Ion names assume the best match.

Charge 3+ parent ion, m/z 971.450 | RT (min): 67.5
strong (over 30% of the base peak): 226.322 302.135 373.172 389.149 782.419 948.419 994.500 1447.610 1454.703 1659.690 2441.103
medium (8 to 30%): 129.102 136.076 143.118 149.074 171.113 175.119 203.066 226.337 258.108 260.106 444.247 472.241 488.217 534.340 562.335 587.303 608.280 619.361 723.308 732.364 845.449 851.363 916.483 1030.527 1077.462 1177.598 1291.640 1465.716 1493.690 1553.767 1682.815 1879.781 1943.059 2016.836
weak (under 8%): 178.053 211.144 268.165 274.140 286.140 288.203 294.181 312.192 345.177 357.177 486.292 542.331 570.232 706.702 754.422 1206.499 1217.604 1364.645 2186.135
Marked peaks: 175.119 is y1; 608.280 is y5; 723.308 is y6; 851.363 is y8; 948.419 is y9; 1077.462 is y10; 1206.499 is y11; 1447.610 is y14; 1659.690 is y16; 1879.781 is y18; 2016.836 is y19; 2441.103 is y23; 203.066 is b2; 302.135 is b3; 373.172 is b4; 472.241 is b5; 274.140 is a3; 345.177 is a4; 444.247 is a5; 143.118 is int VA-CO; 171.113 is int VA; 211.144 is int PL; 268.165 is int AVP; 286.140 is int DVA; 294.181 is int PLT-H2O; 312.192 is int PLT; 562.335 is int PLTLH; 136.076 is immonium Y
Sequences that fit:
1. SDVAVPLTLHGYPDPGSEEPGADC(+57.02)SVSR (confidence 0.99)
Theoretical neutral mass: 2911.3294 Da
Explained intensity: 53%
Backbone bonds with an ion: 15 of 27
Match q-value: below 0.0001
Protein match: MAP6 domain containing 1 (Map6d1, A0ABK0L8G5)
Species: Rattus norvegicus
Measured neutral mass: 2911.328 Da
Residues whose order the peaks leave open: S1-D2, P6-L9, G11-Y12, P13-D14, P15-S17, G21-A22, C24-S27

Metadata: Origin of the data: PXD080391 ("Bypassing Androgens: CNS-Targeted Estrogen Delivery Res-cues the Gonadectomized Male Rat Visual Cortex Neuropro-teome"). The sample comes from Rattus norvegicus. Recorded for this sample: strain: Brown Norway; material: visual cortex. The proteins underwent trypsin digestion. MS used: Orbitrap Exploris 480.